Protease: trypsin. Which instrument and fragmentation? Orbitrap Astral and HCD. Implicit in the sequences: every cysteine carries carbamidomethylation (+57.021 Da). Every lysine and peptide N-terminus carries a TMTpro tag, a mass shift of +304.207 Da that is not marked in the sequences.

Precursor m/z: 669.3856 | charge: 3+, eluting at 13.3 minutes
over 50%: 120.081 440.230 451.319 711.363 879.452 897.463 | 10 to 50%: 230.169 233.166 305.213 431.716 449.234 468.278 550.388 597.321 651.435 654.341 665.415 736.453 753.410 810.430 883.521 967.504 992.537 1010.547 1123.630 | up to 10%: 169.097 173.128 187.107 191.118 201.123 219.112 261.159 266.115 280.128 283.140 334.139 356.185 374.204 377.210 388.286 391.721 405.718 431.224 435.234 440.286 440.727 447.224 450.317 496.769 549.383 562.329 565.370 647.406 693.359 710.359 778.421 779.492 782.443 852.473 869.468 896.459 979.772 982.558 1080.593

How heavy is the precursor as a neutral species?
It comes to 2005.135 Da, via (m/z − 1.00728) × 3.

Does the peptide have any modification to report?
No, there is none to report.

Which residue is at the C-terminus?
The residue is lysine (K).

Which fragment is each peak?
451.319	y1
879.452	b5-18
711.363	b3
120.081	Imm-F
897.463	b5
550.388	y2
665.415	y3
736.453	y4
468.278	b1
810.430	b4
597.321	b2
1010.547	b6
992.537	b6-18
233.166	internal LF-28
883.521	y5
305.213	intact tag
1123.630	b7
219.112	internal FA
261.159	internal LF
334.139	internal FAD
191.118	internal FA-28
201.123	internal SI
447.224	internal LFAD
169.097	internal VS-18
187.107	internal VS
693.359	b3-18
647.406	y3-18
982.558	a6
173.128	internal SI-28
869.468	a5
440.286	a1

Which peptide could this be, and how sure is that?
YENVSILFADVK
Posterior probability: 99%

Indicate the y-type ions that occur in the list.
y1, y2, y3, y4 and y5.

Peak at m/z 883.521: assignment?
m/z 883.521 is due to y5, that is, the last 5 residues (FADVK), charge 1+.

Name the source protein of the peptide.
Adenylate cyclase type 8 (ADCY8, P40145), residues 410 to 421.

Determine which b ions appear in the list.
b1, b2, b3, b4, b5, b6 and b7.